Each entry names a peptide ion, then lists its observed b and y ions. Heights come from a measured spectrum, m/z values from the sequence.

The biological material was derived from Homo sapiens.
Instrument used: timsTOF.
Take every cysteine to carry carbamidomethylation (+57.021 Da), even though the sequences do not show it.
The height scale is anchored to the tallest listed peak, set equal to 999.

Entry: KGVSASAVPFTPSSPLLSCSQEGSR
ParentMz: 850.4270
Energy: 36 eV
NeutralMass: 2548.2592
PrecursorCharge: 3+
mz_array: [319.1725, 399.2294, 443.2613, 448.2150, 455.6878, 472.7636, 523.2875, 568.7719, 576.2736, 601.3304, 615.3299, 617.2982, 658.8459, 660.8143, 663.3057, 700.3988, 704.3303, 707.3723, 752.8566, 763.9143, 797.4516, 803.3805, 820.4564, 823.3363, 863.9724, 910.3683, 925.4411, 943.9877, 944.5200, 1010.4938, 1023.4524, 1045.5676, 1116.0543, 1136.5365, 1229.6525, 1233.5892, 1316.6844, 1320.6212, 1407.6533, 1504.7061, 1605.7537]
intensity_array: [309, 426, 322, 539, 911, 305, 393, 489, 293, 167, 330, 594, 443, 368, 309, 799, 209, 464, 999, 272, 163, 594, 376, 305, 313, 205, 397, 527, 171, 293, 297, 940, 238, 472, 284, 577, 272, 263, 380, 209, 180]
ion: ["y3+", "b9++", "b5+", "y4+", "y8++", "b10++", "b11++", "y10++", "y5+", "b7+", "b13++", "y11++", "b14++", "y12++", "y6+", "b8+", "y13++", "b15++", "y14++", "b16++", "b9+", "y15++", "b17++", "y7+", "b18++", "y8+", "y17++", "b19++", "b10+", "y19++", "y9+", "b11+", "b22++", "y10+", "b13+", "y11+", "b14+", "y12+", "y13+", "y14+", "y15+"]

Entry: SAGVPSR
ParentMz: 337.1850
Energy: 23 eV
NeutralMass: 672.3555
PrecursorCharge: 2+
mz_array: [216.0979, 262.1510, 359.2037, 458.2722, 515.2936, 586.3307]
intensity_array: [200, 100, 516, 177, 999, 141]
ion: ["b3+", "y2+", "y3+", "y4+", "y5+", "y6+"]

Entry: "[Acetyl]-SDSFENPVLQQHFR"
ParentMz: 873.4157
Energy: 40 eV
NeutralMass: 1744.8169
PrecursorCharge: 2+
mz_array: [245.0768, 322.1874, 332.1088, 459.2463, 479.1772, 587.3049, 608.2198, 715.3635, 722.2628, 819.3156, 828.4475, 918.3840, 927.5159, 1024.5687, 1031.4680, 1138.6116, 1159.5266, 1267.6542, 1414.7227, 1424.6440]
intensity_array: [999, 743, 569, 620, 190, 471, 881, 466, 410, 461, 297, 307, 271, 702, 307, 225, 302, 466, 195, 169]
ion: ["b2+", "y2+", "b3+", "y3+", "b4+", "y4+", "b5+", "y5+", "b6+", "b7+", "y6+", "b8+", "y7+", "y8+", "b9+", "y9+", "b10+", "y10+", "y11+", "b12+"]

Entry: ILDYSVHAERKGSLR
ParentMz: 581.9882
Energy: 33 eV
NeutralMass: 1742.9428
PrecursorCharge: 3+
mz_array: [414.7162, 450.2347, 505.2657, 527.2993, 620.3495, 691.3661, 815.9366, 828.4250, 845.4952]
intensity_array: [677, 539, 677, 762, 999, 513, 703, 486, 749]
ion: ["b7++", "b8++", "b4+", "y9++", "y11++", "b6+", "y14++", "b7+", "y7+"]

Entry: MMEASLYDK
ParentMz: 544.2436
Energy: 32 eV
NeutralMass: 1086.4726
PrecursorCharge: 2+
mz_array: [262.1397, 263.0883, 392.1308, 425.2031, 538.2872, 625.3192, 696.3563, 825.3989, 826.3474, 956.4393]
intensity_array: [511, 505, 488, 368, 763, 310, 511, 999, 752, 166]
ion: ["y2+", "b2+", "b3+", "y3+", "y4+", "y5+", "y6+", "y7+", "b7+", "y8+"]

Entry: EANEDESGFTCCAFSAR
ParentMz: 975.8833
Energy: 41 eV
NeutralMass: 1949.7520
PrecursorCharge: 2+
mz_array: [333.1881, 444.1725, 480.2565, 551.2936, 559.1995, 688.2421, 711.3243, 775.2740, 871.3549, 972.4026, 979.3640, 1119.4711, 1176.4924, 1263.5245, 1507.5940]
intensity_array: [671, 738, 999, 313, 410, 842, 410, 313, 515, 902, 917, 418, 544, 403, 432]
ion: ["y3+", "b4+", "y4+", "y5+", "b5+", "b6+", "y6+", "b7+", "y7+", "y8+", "b9+", "y9+", "y10+", "y11+", "y13+"]